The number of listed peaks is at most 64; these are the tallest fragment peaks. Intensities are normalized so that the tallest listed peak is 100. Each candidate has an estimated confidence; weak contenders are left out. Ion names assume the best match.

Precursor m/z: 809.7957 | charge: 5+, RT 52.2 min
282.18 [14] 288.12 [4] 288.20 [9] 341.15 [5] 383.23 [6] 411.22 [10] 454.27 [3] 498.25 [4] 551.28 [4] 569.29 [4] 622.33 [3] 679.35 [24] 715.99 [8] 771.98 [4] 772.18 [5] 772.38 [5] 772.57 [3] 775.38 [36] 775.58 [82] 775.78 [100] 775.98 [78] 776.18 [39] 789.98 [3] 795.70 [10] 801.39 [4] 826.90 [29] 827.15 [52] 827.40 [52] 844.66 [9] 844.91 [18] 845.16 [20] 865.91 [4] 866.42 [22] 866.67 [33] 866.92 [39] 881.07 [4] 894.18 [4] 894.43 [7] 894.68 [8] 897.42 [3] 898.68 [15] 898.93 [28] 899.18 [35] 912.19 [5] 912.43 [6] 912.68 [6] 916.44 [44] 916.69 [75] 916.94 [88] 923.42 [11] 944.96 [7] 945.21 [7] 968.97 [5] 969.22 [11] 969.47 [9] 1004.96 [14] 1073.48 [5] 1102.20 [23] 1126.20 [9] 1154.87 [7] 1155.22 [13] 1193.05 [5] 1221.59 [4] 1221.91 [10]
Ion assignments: y2 at 288.20, y11++ at 679.35, y13++ at 801.39, y14++ at 865.91, y15++ at 923.42, y16++ at 1004.96, y17++ at 1073.48, y17+++ at 715.99, y20++ at 1193.05, y20+++ at 795.70, y29+++ at 1102.20, y31+++ at 1154.87, y33+++ at 1221.59, y35^5 at 775.38, b4 at 383.23, b5 at 454.27, b23+++ at 772.38, y35^5 isotope at 775.58, y35^5 2nd isotope at 775.78, y35^5 3rd isotope at 775.98, y33+++ isotope at 1221.91
What it could be:
  TAPIAESAPVSRPQPSAPAAHYDEEDMPRPAYQPELR (probable, 90%)
Chemical formula: C176H270N50O58S
Theoretical neutral mass: 4043.9436 Da
Matched intensity: 37%
Bonds covered: 13 of 36
Source protein: Cell division protein FtsZ (ftsZ, A1BAK7)
Taxon: Paracoccus denitrificans
Observed mass: 4043.942 Da

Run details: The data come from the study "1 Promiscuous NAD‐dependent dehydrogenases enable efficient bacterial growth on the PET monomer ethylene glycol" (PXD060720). Organism: Paracoccus denitrificans SD1. The sample: material: cells. The proteins underwent trypsin digestion. Acquisition details: instrument Orbitrap Exploris 480, fragmentation HCD.